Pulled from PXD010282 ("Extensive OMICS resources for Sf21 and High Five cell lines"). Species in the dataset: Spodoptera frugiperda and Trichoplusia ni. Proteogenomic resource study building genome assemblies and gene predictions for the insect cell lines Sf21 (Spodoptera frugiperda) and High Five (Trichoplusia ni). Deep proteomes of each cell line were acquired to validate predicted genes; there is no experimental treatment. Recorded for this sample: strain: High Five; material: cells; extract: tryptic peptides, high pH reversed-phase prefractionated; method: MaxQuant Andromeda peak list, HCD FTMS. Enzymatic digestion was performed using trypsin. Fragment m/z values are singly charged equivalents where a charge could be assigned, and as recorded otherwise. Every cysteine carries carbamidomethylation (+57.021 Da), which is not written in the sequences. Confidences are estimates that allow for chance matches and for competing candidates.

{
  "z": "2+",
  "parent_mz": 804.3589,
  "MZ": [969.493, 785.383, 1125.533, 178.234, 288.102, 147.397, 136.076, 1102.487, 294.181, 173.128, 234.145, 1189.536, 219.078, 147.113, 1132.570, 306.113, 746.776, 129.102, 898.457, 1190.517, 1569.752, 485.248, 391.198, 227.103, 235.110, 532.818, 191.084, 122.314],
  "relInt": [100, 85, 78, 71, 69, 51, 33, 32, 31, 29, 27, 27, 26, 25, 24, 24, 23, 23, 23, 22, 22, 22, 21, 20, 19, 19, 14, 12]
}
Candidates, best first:
1. MSSLSDSCSM(ox)LVFK	90%
Molecular formula: C66H110N16O24S3
Monoisotopic mass: 1606.7041 Da
Share of listed intensity explained: 28%
Cleavages seen: 6 of 13
Stretches of unproven order: M1-S2, D6-V12
Ions assigned: 147.113 y1 | 294.181 y2 | 1102.487 y9 | 1189.536 y10 | 219.078 b2 | 306.113 b3 | 129.102 y1-H2O | 288.102 b3-H2O | 191.084 a2